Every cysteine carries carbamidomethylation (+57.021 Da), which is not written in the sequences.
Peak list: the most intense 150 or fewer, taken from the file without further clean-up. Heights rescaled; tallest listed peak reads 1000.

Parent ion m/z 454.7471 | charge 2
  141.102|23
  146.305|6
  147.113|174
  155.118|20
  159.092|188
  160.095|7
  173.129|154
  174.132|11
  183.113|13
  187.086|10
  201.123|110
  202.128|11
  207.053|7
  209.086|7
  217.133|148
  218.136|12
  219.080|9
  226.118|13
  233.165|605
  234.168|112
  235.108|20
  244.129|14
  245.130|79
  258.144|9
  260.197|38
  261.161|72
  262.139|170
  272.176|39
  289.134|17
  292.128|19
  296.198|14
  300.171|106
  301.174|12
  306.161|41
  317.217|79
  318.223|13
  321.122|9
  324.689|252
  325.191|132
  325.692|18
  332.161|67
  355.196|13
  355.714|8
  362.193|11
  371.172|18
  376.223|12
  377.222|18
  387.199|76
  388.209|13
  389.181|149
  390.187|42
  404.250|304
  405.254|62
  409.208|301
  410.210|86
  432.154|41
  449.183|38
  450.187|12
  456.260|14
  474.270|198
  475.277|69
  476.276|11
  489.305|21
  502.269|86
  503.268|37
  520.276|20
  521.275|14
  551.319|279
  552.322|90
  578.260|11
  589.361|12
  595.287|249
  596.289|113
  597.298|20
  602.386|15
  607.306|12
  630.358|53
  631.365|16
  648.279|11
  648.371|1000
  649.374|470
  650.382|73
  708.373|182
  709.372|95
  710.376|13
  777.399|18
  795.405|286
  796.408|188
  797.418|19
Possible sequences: {"LSLWFDK": 0.99}
Formula: C45H65N9O11
Precursor mass error: -0.8 ppm
Bond coverage: 6 of 6
From protein: EF-hand domain-containing protein (Bd2723, Q6MJP7)
Protein positions: 310-316
Peak annotations:
| m/z | ion |
|---|---|
| 409.208 | y_3 |
| 795.405 | y_6 |
| 595.287 | y_4 |
| 159.092 | immonium W |
| 796.408 | y_6 M+1 |
| 708.373 | y_5 |
| 147.113 | y_1 |
| 262.139 | y_2 |
| 173.129 | a_2 |
| 596.289 | y_4 M+1 |
| 201.123 | b_2 |
| 709.372 | y_5 M+1 |
| 410.210 | y_3 M+1 |
| 387.199 | SLW internal |
| 449.183 | WFD internal |
| 597.298 | y_4 M+2 |
| 797.418 | y_6 M+2 |
| 777.399 | y_6-H2O |
| 296.198 | b_3-H2O |
| 244.129 | y_2-H2O |
| 183.113 | b_2-H2O |
| 710.376 | y_5 M+2 |
| 450.187 | WFD internal M+1 |
| 202.128 | b_2 M+1 |
| 578.260 | y_4-NH3 |
| 174.132 | a_2 M+1 |
| 160.095 | immonium W M+1 |
Looks chimeric with: LFPFSGLK/2 at m/z 454.77, with y_2 260.197, b_2 261.161, y_3 317.217, y_4 404.250, y_5 551.319, y_6 648.371

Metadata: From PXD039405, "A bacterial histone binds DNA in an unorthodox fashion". Sample conditions: organism: Bdellovibrio bacteriovorus; material: cells; extract: whole cell extract; method: Q Exactive, HCD, 120 min gradient. The peptides come from proteins digested with trypsin. Frag. method: HCD.